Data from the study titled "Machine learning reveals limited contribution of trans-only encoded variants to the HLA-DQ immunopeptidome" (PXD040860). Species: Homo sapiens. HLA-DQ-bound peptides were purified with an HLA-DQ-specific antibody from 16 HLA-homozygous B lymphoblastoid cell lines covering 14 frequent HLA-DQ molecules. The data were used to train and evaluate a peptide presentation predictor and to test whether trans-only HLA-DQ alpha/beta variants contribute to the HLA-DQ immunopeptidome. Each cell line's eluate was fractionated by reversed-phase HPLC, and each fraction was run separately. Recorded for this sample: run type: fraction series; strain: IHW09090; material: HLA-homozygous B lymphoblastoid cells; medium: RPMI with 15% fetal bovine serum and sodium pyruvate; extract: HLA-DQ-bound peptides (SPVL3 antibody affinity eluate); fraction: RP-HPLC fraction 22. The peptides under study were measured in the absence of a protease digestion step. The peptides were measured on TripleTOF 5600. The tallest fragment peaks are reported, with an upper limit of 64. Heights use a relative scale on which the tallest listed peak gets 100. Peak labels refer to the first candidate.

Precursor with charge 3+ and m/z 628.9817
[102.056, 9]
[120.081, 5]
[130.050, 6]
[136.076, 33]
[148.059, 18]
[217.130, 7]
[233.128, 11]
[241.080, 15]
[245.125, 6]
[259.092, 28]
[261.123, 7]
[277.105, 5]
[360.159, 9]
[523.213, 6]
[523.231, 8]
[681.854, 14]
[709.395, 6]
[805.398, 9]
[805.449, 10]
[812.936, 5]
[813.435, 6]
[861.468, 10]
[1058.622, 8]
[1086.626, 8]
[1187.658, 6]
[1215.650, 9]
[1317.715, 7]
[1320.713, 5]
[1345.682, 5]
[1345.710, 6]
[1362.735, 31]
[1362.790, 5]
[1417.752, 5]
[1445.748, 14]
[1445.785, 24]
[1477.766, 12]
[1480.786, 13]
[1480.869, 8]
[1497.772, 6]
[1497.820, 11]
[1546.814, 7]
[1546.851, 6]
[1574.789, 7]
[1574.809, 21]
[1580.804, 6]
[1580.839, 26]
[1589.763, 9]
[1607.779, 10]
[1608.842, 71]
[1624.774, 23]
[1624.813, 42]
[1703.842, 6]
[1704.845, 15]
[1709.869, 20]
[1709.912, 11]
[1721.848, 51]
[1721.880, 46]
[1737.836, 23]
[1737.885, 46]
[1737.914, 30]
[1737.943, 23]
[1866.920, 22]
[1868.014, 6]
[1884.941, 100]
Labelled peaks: y(1) +E = 148.06, y(2) +E = 277.11, y(11) = 1215.65, y(12) +F = 1362.74, y(12) 2+ = 681.85, y(13) +D = 1477.77, y(14) +F = 1624.81, y(15) +P = 1721.85, b(2) +YP = 261.12, b(4) +FD = 523.21, b(13) = 1480.79, b(14) +Q = 1608.84, b(15) +E = 1737.89, y(1)-H2O = 130.05, y(2)-H2O = 259.09, y(12)-NH3 = 1345.68, y(14)-NH3 = 1607.78, y(15)-H2O = 1703.84, y(15)-NH3 = 1704.85, a(2) = 233.13, a(14) = 1580.84, parent = 1884.94, internal PFD = 360.16, imm. E = 102.06, imm. F = 120.08, imm. Y = 136.08
Sequence: YPFDFRGARILSGQEE
Confidence in the match: 99%
Elemental formula: C85H125N23O26
Mass error: +3.5 ppm
Share of listed intensity explained: 57%
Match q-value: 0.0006
Protein match: Ectonucleoside triphosphate diphosphohydrolase 2 (ENTPD2, Q9Y5L3)
Taxon: Homo sapiens
Precursor neutral mass: 1883.923 Da
Order not fixed by the main ion series: R6-G13